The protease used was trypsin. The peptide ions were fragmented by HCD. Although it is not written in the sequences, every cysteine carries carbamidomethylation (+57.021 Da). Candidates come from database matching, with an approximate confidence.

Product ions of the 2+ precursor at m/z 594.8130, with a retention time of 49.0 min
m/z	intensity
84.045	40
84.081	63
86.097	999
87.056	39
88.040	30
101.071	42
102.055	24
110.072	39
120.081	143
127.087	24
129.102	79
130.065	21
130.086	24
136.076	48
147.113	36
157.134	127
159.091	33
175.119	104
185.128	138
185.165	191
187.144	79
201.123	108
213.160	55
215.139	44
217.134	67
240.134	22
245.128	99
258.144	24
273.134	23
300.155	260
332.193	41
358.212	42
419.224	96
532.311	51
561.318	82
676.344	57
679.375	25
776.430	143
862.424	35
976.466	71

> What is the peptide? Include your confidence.
LVNWDCILR - 0.99

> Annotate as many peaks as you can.
Imm-L/I 86.097; Imm-N 87.056; Imm-D 88.040; Imm-W 159.091; y1 175.119; a2 185.165; b2 213.160; y4 561.318; y5 676.344; y6 862.424; y7 976.466
Probably co-isolated: IADIPFLSGQK (2+), giving y1 147.113; b2 185.128; b3 300.155; y3 332.193; y4 419.224; y5 532.311; y6 679.375; y7 776.430